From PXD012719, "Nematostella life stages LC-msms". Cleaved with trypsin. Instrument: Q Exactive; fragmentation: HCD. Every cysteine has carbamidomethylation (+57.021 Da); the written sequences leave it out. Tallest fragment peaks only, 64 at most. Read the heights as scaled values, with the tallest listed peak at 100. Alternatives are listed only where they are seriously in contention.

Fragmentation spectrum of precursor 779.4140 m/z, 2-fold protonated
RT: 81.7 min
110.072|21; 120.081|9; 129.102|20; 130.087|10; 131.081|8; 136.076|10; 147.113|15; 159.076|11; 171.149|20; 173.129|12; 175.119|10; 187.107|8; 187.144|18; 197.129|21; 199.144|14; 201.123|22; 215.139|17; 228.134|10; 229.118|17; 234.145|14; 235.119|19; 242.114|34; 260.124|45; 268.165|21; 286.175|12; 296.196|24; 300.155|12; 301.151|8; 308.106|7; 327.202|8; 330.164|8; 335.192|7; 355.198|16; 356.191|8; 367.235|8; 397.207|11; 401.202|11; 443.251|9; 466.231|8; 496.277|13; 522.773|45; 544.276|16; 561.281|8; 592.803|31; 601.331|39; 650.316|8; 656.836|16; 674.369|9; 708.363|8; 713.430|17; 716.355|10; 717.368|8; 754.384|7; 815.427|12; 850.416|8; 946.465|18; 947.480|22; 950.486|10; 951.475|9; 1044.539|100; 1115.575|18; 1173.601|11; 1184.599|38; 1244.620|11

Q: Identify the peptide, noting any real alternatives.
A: VVSVNLMVDPQTQK, probability 90%

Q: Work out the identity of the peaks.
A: y(1) (147.113) | y(5) (601.331) | y(6) (716.355) | y(7) (815.427) | y(8) (946.465) | y(10) (1173.601) | b(2) (199.144) | b(3) (286.175) | y(1)-H2O (129.102) | y(1)-NH3 (130.087) | b(3)-H2O (268.165) | b(4)-H2O (367.235) | a(2) (171.149)

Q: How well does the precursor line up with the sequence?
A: The calculated value is m/z 779.4189, and the resulting error is -6.3 ppm.

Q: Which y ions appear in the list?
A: y1, y5, y6, y7, y8 and y10.